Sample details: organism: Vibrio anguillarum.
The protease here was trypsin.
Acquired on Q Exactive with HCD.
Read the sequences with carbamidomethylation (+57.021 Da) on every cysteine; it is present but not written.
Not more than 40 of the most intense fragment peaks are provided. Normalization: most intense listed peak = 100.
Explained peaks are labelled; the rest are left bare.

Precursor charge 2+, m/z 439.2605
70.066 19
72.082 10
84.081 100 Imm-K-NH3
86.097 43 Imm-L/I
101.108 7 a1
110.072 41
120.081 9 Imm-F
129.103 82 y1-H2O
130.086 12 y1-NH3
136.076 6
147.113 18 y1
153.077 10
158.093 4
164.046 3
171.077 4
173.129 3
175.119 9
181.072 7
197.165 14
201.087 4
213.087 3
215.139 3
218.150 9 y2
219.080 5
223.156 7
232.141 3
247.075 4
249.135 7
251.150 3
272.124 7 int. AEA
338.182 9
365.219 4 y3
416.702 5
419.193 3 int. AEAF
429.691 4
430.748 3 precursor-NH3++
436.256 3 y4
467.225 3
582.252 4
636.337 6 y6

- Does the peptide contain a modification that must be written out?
  Nope.

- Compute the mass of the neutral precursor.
  It comes to 876.506 Da, via (m/z − 1.00728) × 2.

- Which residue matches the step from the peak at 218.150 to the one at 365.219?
  Gap 147.069: phenylalanine (F), residue mass 147.068.

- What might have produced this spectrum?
  1. KIAEAFAK (99%)

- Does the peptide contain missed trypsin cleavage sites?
  1, located after K1.

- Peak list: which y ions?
  y1, y2, y3, y4 and y6.

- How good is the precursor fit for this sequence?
  The error is -0.5 ppm relative to the theoretical m/z of 439.2607.

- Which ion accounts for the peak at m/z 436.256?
  m/z 436.256 = y4; the last 4 residues (AFAK), charge 1+.